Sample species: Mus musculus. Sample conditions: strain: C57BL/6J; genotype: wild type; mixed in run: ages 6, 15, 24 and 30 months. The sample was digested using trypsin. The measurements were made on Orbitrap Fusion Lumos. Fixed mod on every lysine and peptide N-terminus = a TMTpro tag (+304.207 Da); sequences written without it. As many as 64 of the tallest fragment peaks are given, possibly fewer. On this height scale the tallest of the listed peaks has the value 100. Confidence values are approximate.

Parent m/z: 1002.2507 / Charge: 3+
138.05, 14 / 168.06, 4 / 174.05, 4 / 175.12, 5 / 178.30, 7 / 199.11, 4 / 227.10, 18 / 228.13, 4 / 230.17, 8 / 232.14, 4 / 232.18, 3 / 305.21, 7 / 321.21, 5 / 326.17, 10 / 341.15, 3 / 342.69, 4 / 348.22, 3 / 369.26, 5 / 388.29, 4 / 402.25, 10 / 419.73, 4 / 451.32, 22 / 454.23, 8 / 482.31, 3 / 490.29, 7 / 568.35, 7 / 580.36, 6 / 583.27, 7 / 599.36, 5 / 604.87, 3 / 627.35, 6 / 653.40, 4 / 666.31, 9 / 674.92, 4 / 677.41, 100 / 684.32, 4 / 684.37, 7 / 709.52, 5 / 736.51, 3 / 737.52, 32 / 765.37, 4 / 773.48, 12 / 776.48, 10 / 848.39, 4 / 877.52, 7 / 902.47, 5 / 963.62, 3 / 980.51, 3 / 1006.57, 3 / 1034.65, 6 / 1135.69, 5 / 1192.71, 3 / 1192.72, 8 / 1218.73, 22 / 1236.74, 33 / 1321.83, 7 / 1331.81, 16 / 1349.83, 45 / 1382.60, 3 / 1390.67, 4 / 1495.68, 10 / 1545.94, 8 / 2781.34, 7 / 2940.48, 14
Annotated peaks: y1 +K = 451.32 | y2 +E = 580.36 | y3 +P = 677.41 | y4 +V = 776.48 | y5 +T = 877.52 | y6 +E = 1006.57 | b1 +K = 737.52 | b1^2+ = 369.26 | b3^2+ +PE = 482.31 | b4 +A = 1034.65 | b5 +T = 1135.69 | b5^2+ = 568.35 | b6 +T = 1236.74 | b7 +L = 1349.83 | b9 +PV = 1545.94 | b9^2+ = 773.48 | b6-H2O = 1218.73 | b7-H2O = 1331.81 | a1 = 709.52 | a7 = 1321.83 | PE-CO internal = 199.11 | PE internal = 227.10 | VQ internal = 228.13 | VPE internal = 326.17 | PEVQ internal = 454.23 | PEVQE internal = 583.27 | PEVQET internal = 684.32 | whole tag = 305.21
What it could be:
- KPEATTLPVPEVQETVPEK, probability 99%
Formula: C117[13C]21H229N25[15N]6O41; Error: -0.4 ppm; Share of listed intensity explained: 68%; Cleavages seen: 13 of 18; Protein match: Titin (Ttn, A2ASS6); Measured neutral mass: 3003.730 Da